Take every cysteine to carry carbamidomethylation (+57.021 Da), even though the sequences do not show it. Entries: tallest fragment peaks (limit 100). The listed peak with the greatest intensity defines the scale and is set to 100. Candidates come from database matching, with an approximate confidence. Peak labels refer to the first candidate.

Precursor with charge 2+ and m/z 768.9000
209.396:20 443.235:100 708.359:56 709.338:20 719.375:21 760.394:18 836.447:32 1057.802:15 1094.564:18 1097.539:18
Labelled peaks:
m/z 443.235: y5
m/z 708.359: y7 +HQ
m/z 836.447: y8 +K
m/z 719.375: y14^2+
m/z 1094.564: b10
m/z 760.394: prec-17^2+
Best candidate: VGSTENIKHQPGGGR
Conf.: good, 90%
Chemical formula: C63H105N23O22
Precursor mass error: +3.2 ppm
Intensity explained: 77%
Cleavages seen: 4 of 14
From protein: Microtubule-associated protein 4 (MAP4, P27816)
Protein positions: 939-953
Species: Homo sapiens
Order not shown by the fragments: G2-I7, H9-Q10, P11-R15

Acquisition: Species sampled: Homo sapiens. The sample: run type: fraction series; material: kidney cortex biopsy, pooled; fraction: gel slice 05. The enzyme used for digestion was trypsin. Source instrument: Q Exactive HF.